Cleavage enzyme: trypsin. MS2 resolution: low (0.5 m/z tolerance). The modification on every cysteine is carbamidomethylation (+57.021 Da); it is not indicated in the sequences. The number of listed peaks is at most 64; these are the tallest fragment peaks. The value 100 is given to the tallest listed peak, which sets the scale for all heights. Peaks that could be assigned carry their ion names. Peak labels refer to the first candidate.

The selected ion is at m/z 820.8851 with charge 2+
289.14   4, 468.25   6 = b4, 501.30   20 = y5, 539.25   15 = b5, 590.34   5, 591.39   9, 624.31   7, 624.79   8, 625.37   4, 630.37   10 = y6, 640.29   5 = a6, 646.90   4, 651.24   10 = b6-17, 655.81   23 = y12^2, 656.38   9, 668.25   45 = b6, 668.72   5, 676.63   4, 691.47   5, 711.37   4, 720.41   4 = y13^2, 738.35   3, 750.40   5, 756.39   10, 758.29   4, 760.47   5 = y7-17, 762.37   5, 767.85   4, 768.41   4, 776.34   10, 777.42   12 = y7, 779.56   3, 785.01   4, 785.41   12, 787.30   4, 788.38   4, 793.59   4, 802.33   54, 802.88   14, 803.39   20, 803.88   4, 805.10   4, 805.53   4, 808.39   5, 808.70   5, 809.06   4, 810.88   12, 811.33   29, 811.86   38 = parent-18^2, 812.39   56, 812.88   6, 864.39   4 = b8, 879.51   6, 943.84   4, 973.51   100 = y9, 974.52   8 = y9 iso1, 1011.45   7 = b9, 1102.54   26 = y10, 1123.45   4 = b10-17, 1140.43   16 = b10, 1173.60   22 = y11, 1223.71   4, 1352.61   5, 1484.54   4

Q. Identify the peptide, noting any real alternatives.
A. NSEHAEPVFEPATGR [very high]

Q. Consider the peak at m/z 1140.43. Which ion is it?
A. The peak at m/z 1140.43 is b10: the first 10 residues (NSEHAEPVFE), charge 1+.